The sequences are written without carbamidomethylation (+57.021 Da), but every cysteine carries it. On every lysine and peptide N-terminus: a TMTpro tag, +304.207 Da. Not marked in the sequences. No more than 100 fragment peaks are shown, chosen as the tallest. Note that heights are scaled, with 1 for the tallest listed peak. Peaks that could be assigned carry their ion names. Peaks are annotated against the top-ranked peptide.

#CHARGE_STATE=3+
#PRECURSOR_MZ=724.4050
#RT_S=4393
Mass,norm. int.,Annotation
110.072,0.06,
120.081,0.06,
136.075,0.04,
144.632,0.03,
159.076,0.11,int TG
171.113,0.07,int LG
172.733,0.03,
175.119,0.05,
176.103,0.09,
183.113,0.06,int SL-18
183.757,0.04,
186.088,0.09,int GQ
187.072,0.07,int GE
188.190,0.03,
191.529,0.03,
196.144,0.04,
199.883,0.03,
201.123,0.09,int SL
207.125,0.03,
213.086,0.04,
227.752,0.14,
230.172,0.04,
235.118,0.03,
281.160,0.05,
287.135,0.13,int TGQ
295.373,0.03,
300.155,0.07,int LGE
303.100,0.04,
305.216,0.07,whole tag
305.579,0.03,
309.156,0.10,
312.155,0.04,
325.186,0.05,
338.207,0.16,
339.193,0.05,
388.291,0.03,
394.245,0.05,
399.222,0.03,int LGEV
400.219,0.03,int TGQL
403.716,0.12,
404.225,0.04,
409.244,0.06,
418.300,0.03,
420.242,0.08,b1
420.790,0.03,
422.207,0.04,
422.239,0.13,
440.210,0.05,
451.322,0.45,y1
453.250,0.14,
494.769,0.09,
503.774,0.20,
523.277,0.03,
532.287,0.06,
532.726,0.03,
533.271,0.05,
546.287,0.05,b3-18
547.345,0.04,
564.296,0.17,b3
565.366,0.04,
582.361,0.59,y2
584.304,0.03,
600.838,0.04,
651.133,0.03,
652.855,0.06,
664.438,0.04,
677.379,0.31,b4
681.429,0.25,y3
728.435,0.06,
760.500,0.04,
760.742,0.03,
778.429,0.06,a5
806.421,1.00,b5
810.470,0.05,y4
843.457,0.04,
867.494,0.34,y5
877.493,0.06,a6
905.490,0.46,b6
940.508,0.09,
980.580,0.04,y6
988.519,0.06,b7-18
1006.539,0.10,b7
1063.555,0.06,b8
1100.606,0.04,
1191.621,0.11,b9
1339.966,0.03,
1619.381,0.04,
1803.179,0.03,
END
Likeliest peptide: DGSLEVTGQLGEVMK
Match confidence: good, 90%
Modified residues: only the fixed ones | Molecular formula: C81[13C]14H161N19[15N]4O31S | Calculated monoisotopic mass: 2170.1801 Da | Bond coverage: 13 of 14 | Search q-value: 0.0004 | Protein: Lon protease homolog, mitochondrial (LONP1, P36776) | Position in protein: 797-811 | Observed mass: 2170.193 Da

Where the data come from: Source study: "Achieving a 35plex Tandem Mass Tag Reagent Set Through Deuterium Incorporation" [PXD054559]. Sample origin: Homo sapiens. Conditions of this sample: material: cells. The protein sample was treated with trypsin for digestion. Dissociation method: HCD.